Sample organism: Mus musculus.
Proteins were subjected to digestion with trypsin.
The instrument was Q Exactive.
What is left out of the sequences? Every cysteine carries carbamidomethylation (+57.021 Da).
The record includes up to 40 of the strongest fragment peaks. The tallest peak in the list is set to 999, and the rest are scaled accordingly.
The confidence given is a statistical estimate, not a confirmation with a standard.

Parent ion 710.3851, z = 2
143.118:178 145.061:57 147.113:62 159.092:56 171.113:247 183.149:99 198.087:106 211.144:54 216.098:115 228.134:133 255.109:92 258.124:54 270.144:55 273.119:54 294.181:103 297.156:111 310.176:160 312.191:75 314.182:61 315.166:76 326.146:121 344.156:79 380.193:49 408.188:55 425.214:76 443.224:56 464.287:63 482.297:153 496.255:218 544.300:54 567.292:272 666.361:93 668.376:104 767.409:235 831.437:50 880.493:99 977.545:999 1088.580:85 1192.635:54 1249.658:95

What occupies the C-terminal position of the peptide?
K, lysine.

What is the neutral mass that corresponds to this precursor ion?
Evaluating 2 × (m/z − 1.00728) gives 1418.756 Da.

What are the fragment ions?
m/z 143.118: a2+
m/z 145.061: GS internal
m/z 147.113: y1+
m/z 159.092: imm(W)
m/z 171.113: b2+
m/z 183.149: PI-CO internal
m/z 198.087: SQ-H2O internal
m/z 211.144: PI internal
m/z 216.098: SQ internal
m/z 228.134: b3+
m/z 255.109: GSQ-H2O internal
m/z 258.124: AW internal
m/z 273.119: GSQ internal
m/z 294.181: PIT-H2O internal
m/z 297.156: b4-H2O+
m/z 310.176: y2+
m/z 312.191: PIT internal
m/z 315.166: b4+
m/z 344.156: AGSQ internal
m/z 425.214: b5-H2O+
m/z 443.224: b5+
m/z 482.297: PITVA internal
m/z 496.255: y3+
m/z 544.300: y9-H2O++
m/z 567.292: y4+
m/z 666.361: y5+
m/z 668.376: PITVAW internal
m/z 767.409: y6+
m/z 880.493: y7+
m/z 977.545: y8+
m/z 1088.580: y9-NH3+
m/z 1192.635: y10+
m/z 1249.658: y11+

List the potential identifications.
1) VAGSQPITVAWYK | secure

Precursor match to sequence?
The computed m/z is 710.3852; the error is therefore -0.1 ppm.

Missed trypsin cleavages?
Zero.